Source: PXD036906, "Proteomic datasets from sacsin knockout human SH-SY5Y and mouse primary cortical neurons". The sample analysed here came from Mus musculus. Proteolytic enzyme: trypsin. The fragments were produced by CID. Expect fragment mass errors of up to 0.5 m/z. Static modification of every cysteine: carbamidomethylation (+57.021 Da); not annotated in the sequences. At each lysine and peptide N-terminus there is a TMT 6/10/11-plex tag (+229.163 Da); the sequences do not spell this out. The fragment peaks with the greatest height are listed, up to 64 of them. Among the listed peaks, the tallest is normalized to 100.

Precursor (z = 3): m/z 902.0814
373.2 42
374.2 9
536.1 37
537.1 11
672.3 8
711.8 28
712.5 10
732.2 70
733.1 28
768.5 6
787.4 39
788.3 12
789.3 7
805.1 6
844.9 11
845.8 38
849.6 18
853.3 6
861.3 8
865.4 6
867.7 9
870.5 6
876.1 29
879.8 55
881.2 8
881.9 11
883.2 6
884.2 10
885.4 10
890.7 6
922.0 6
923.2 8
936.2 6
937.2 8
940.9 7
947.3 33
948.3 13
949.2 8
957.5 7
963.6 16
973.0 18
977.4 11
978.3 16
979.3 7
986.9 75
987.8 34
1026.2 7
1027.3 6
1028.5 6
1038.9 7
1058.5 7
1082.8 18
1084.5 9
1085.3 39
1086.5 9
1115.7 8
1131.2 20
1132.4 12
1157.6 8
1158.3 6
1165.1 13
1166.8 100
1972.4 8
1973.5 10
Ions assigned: 373.2 is y3 +PTR, 536.1 is y4 +Y, 732.2 is y6 +PV, 936.2 is y8 +GF, 787.4 is y13^2, 879.8 is y15^2 +PS, 923.2 is y16^2 +S, 672.3 is b4, 947.3 is b7 +MGS, 1131.2 is b9 +PS, 805.1 is b13^2, 885.4 is b14^2 +C, 1972.4 is b16 +GF, 986.9 is b16^2, 1085.3 is b18^2 +PV, 1166.8 is b19^2 +Y, 861.3 is y7-H2O, 1157.6 is b19-H2O^2, 876.1 is b14-H2O^2 or b14-NH3^2, 978.3 is b16-H2O^2 or b16-NH3^2, 374.2 is y3 iso1, 537.1 is y4 iso1, 733.1 is y6 iso1, 948.3 is b7 iso1, 1132.4 is b9 iso1, 1973.5 is b16 iso1
Best candidate: GWAQMGSPSPCYGCGFPVYPTR
Chance of being right: 0.90
Elemental formula: C118[13C]4H175N30[15N]O33S3 | Theoretical neutral mass: 2703.2235 Da | Source protein: Shiftless antiviral inhibitor of ribosomal frameshifting protein homolog (Shfl, Q8CAK3) | Order taken from the database: G1-Q4, M5-G6, P8-S9, P10-G13, G15-F16, P17-V18, P20-R22